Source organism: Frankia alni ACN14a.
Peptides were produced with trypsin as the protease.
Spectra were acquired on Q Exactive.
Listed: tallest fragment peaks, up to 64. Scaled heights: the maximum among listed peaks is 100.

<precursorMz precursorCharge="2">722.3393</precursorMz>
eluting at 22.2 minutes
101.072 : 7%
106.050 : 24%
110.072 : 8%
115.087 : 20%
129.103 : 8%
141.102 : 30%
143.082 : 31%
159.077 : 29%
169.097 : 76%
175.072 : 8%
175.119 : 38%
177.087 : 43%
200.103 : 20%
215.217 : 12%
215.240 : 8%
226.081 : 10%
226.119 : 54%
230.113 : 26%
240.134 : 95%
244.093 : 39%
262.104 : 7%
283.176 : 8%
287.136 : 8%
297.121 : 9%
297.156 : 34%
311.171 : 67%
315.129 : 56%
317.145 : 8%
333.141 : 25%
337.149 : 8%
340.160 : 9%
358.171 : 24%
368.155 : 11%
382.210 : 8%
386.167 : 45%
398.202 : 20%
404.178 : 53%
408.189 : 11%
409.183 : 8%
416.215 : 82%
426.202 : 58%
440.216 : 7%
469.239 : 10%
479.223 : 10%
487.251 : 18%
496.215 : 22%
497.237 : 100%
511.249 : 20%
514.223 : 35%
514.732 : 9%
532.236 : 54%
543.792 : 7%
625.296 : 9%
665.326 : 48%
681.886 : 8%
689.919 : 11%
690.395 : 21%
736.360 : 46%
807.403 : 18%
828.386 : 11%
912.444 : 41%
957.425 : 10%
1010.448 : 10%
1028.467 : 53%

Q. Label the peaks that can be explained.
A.
m/z 101.072: imm Q
m/z 106.050: y(1)
m/z 115.087: AA-CO internal
m/z 141.102: AP-CO internal
m/z 143.082: AA internal
m/z 159.077: y(2)-H2O
m/z 169.097: AP internal
m/z 175.072: b(2)
m/z 177.087: y(2)
m/z 200.103: AQ internal
m/z 226.119: QP internal
m/z 230.113: y(3)-H2O
m/z 240.134: APA internal
m/z 244.093: b(3)-H2O
m/z 262.104: b(3)
m/z 297.156: AQP internal
m/z 311.171: APAA internal
m/z 315.129: b(4)-H2O
m/z 317.145: SSAA internal
m/z 333.141: b(4)
m/z 358.171: SAAQ internal
m/z 386.167: b(5)-H2O
m/z 398.202: y(5)-H2O
m/z 404.178: b(5)
m/z 416.215: y(5)
m/z 426.202: PQAE internal
m/z 469.239: y(6)-H2O
m/z 487.251: y(6)
m/z 497.237: PQAEA internal
m/z 514.223: b(6)-H2O
m/z 532.236: b(6)
m/z 828.386: b(9)
m/z 912.444: y(10)
m/z 957.425: b(10)
m/z 1010.448: b(11)-H2O
m/z 1028.467: b(11)

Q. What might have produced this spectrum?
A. SSSAAQPQAEAPAAAS
Confidence: 0.99
Not ruled out: -

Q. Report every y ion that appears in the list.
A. y1, y2, y5, y6 and y10.